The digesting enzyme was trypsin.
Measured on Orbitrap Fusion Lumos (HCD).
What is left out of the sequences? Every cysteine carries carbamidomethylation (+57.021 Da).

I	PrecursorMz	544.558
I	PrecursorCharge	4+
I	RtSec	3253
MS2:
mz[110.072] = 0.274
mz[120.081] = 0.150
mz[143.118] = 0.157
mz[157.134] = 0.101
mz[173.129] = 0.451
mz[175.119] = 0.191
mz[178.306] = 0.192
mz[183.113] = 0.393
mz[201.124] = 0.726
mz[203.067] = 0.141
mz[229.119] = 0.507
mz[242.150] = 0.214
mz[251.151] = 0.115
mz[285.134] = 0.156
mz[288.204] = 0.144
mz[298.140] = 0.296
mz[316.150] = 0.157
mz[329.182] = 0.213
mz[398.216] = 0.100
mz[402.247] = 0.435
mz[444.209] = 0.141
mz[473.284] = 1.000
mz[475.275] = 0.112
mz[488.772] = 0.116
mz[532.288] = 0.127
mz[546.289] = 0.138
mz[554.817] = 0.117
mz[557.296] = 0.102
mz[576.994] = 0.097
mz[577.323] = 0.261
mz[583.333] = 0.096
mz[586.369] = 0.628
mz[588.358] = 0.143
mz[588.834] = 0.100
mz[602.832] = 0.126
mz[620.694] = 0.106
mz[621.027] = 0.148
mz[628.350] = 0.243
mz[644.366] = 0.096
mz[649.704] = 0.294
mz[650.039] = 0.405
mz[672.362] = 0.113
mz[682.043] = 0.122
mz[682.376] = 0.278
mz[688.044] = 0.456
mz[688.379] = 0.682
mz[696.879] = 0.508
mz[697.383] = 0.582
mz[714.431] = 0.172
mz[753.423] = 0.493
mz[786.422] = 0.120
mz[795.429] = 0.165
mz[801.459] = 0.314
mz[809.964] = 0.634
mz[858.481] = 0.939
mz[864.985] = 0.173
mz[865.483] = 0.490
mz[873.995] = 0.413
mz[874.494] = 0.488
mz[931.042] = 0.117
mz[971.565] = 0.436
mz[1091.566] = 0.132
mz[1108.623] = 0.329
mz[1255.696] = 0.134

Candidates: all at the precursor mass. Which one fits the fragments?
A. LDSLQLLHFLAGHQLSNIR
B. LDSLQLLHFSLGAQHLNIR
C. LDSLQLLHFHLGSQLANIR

Selected: C, LDSLQLLHFHLGSQLANIR.

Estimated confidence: 99%
Assigned peaks: 175.12: y1 +R, 288.20: y2 +I, 402.25: y3 +N, 473.28: y4 +A, 586.37: y5 +L, 714.43: y6 +Q, 801.46: y7 +S, 858.48: y8 +G, 971.57: y9 +L, 1108.62: y10 +H, 554.82: y10++, 1255.70: y11 +F, 628.35: y11++, 696.88: y12++ +H, 753.42: y13++ +L, 809.96: y14++ +L, 874.00: y15++ +Q, 620.69: y16+++ +L, 649.70: y17+++ +S, 688.04: y18+++ +D, 229.12: b2 +LD, 316.15: b3 +S, 557.30: b5 +LQ, 602.83: b10++, 795.43: b14++, 864.99: y15-H2O++, 865.48: y15-NH3++, 298.14: b3-H2O, 786.42: b14-H2O++, 201.12: a2, 203.07: int. DS, 242.15: int. LQ, 251.15: int. LH, 285.13: int. HF, 329.18: int. SLQ, 444.21: int. DSLQ, 110.07: imm(H), 120.08: imm(F), 621.03: y16+++ M+1, 650.04: y17+++ M+1, 688.38: y18+++ M+1, 697.38: y12++ M+1, 874.49: y15++ M+1